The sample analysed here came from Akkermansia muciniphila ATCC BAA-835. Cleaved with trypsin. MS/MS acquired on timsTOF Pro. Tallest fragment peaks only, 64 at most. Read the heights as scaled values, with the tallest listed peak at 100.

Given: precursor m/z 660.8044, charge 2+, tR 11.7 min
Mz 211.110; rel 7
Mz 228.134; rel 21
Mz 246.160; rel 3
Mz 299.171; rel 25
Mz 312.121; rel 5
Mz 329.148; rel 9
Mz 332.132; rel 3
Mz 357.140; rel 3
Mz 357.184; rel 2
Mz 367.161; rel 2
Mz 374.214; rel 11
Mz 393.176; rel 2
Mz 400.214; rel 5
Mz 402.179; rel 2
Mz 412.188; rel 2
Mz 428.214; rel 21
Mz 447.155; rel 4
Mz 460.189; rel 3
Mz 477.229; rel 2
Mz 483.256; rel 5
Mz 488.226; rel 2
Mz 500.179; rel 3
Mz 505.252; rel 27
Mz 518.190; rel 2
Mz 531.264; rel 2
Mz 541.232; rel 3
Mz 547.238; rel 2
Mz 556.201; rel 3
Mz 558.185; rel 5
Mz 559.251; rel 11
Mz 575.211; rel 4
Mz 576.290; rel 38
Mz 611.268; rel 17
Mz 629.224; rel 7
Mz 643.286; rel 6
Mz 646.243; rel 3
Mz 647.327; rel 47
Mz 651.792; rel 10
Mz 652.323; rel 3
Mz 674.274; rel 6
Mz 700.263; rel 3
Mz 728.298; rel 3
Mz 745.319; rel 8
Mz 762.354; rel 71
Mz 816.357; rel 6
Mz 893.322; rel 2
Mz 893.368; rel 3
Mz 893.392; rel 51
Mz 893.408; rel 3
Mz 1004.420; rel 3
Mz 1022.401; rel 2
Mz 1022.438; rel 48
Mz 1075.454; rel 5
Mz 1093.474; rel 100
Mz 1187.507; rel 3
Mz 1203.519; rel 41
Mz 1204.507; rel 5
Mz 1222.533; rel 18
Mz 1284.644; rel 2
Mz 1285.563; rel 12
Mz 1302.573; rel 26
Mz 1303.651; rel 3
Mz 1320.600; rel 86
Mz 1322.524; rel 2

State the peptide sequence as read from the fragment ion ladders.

Given a precursor m/z of 660.8044 and a charge of 2+, the neutral mass equals 1319.594 Da.

Stepping through the y ions from the C-terminus, beginning from water plus a proton (19.018):
y2 246.160: +227.142 = maybe A + R, or L/I + N, or Q + V; order not shown
y3 374.214: +128.054 = Q
y4 505.252: +131.038 = M
y5 576.290: +71.038 = A
y6 647.327: +71.037 = A
y7 762.354: +115.027 = D
y8 893.392: +131.038 = M
y9 1022.438: +129.046 = E
y10 1093.474: +71.036 = A
How far from the last y ion to MH+? 227.13 = maybe A + R, or L/I + N, or Q + V; order not shown

Starting from a proton (1.007), the b series reads from the N-terminus:
b2 228.134: +227.127 = maybe A + R, or L/I + N, or Q + V; order not shown
b3 299.171: +71.037 = A
b4 428.214: +129.043 = E
b5 559.251: +131.037 = M
b6 674.274: +115.023 = D
b7 745.319: +71.045 = A
b8 816.357: +71.038 = A
b10 1075.454: +259.097 = maybe C(+57.02) + V, or M + Q; order not shown
Delta (MH+ - H2O - last b): 227.14 = maybe A + R, or L/I + N, or Q + V; order not shown

Putting the steps together: [gap 227.127]AEMDAAMQ[gap 227.142]. This is not a full sequence.

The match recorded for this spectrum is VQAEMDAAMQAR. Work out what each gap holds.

- VQ: calculated 227.127, observed 227.127
- AR: calculated 227.138, observed 227.142
Total: 1319.596 Da calculated, 1319.594 Da from the precursor.

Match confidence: 0.99
Peak identities: 246.16 y2+, 374.21 y3+, 505.25 y4+, 576.29 y5+, 647.33 y6+, 762.35 y7+, 893.39 y8+, 1022.44 y9+, 1093.47 y10+, 547.24 y10++, 611.27 y11++, 228.13 b2+, 299.17 b3+, 428.21 b4+, 559.25 b5+, 674.27 b6+, 745.32 b7+, 816.36 b8+, 1075.45 b10+, 357.18 y3-NH3+, 488.23 y4-NH3+, 1004.42 y9-H2O+, 1203.52 y11-H2O+, 1204.51 y11-NH3+, 211.11 b2-NH3+, 728.30 b7-NH3+, 651.79 parent-H2O++, 1320.60 parent+, 402.18 int AAMQ, 447.16 int AEMD